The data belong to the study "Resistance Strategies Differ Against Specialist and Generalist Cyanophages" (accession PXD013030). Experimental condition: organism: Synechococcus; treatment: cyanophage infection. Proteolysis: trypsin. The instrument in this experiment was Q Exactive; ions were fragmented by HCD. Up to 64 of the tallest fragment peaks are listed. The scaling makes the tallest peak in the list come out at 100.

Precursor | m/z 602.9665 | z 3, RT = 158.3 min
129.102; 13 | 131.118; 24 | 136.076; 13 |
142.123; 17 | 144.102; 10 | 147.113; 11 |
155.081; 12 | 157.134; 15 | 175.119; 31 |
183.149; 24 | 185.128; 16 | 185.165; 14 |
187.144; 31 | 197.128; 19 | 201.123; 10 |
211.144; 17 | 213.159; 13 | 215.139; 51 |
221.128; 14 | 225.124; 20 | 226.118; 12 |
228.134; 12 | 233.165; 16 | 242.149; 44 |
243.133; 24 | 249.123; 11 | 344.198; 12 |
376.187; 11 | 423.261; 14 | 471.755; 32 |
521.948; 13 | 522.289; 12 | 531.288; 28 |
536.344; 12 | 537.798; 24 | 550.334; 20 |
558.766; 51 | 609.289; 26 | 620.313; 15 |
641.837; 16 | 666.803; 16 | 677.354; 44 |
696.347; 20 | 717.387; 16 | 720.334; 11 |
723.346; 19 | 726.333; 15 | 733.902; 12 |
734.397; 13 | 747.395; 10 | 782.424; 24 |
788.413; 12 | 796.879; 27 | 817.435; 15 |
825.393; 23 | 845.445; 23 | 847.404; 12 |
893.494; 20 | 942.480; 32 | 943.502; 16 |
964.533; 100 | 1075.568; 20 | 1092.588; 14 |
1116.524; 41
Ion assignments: 175.12 y1, 187.14 a2, 197.13 b2-H2O, 215.14 b2, 344.20 b3-H2O, 376.19 internal FLD, 558.77 y10²⁺, 609.29 y11²⁺, 666.80 y12²⁺, 696.35 y6, 723.35 y13²⁺, 788.41 b7, 796.88 y14²⁺, 817.44 a8, 825.39 y7, 845.45 b8, 847.40 y15²⁺, 1116.52 y10
Match: ITFLDTPGHEAFTAMR
Certainty: favoured, 65%
Alternative assignments: LTFLDTPGHEAFTAMR, outside chance, 35%
These differ only by I and L, which have the same mass.